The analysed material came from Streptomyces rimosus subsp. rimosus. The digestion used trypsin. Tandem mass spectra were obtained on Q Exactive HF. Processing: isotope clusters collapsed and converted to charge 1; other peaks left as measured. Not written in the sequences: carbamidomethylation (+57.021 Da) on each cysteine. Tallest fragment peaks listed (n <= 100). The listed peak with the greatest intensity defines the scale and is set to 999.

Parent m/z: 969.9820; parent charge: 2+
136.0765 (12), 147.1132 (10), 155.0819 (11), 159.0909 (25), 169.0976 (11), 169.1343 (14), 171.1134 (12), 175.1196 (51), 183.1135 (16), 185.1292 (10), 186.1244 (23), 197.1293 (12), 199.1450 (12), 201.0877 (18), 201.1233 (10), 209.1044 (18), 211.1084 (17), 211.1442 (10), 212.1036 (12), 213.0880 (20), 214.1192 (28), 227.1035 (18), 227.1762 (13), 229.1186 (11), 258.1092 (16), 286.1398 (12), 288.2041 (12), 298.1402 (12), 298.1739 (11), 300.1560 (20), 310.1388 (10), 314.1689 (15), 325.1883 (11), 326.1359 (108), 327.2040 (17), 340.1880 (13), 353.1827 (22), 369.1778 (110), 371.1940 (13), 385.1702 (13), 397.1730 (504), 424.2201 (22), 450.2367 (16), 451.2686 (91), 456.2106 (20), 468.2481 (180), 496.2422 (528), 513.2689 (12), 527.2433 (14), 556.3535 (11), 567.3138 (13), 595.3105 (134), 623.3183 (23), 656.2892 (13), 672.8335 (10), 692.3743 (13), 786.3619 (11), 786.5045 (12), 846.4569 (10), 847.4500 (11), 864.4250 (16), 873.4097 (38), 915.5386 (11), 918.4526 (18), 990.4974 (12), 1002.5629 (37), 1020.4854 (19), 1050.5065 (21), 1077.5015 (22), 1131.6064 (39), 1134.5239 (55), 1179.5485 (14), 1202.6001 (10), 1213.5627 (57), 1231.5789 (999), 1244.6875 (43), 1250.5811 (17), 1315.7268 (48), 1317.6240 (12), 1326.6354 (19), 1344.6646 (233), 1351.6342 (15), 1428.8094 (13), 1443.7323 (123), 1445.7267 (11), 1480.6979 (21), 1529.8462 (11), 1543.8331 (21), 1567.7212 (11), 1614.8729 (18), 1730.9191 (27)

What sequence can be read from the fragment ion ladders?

The precursor m/z of 969.9820 at charge 2+ translates to a neutral mass of 1937.949 Da.

y series, reading in from the C-terminus, initial value water plus a proton (19.018):
y1 175.1196: +156.1018 = R
y2 288.2041: +113.0845 = L/I
y3 451.2686: +163.0645 = Y
y5 623.3183: +172.0497 = perhaps D + G (order unknown)
y7 873.4097: +250.0914 = perhaps S + Y (order unknown)
y8 1020.4854: +147.0757 = F
y9 1077.5015: +57.0161 = G
y10 1134.5239: +57.0224 = G
y11 1231.5789: +97.0550 = P
y12 1344.6646: +113.0857 = L/I
y13 1443.7323: +99.0677 = V
Remainder from the last y ion to MH+: 495.22 = residues not identified by this step

b series, N-terminal end first, starting from the mass of a proton (1.007):
b(n) 211.1084: +210.1011 = residues not identified by this step
b(n) 326.1359: +115.0275 = D
b(n) 397.1730: +71.0371 = A
b(n) 496.2422: +99.0692 = V
b(n) 595.3105: +99.0683 = V

These singly charged ions give only part of the sequence: <gap 210.1011>DAVVLPGGF<gap 250.0914><gap 172.0497>YLR. Any L could be I.

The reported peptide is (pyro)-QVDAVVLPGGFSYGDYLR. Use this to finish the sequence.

Gap 210.1011 -> (pyro)-QV (210.100)
Gap 250.0914 -> SY (250.095)
Gap 172.0497 -> GD (172.048)
The peptide's calculated mass is 1937.952 Da.

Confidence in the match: 99%
Fragment ions: 175.1196 (y1) | 288.2041 (y2) | 451.2686 (y3) | 623.3183 (y5) | 873.4097 (y7) | 1020.4854 (y8) | 1077.5015 (y9) | 1134.5239 (y10) | 1231.5789 (y11) | 1344.6646 (y12) | 672.8335 (y12^2) | 1443.7323 (y13) | 211.1084 (b2) | 326.1359 (b3) | 397.1730 (b4) | 496.2422 (b5) | 595.3105 (b6) | 1213.5627 (y11-H2O) | 183.1135 (a2) | 298.1402 (a3) | 369.1778 (a4) | 468.2481 (a5) | 567.3138 (a6) | 155.0819 (int. PG) | 171.1134 (int. AV) | 199.1450 (int. VV) | 211.1442 (int. LP) | 212.1036 (int. PGG) | 286.1398 (int. VDA) | 325.1883 (int. LPGG) | 136.0765 (immonium Y)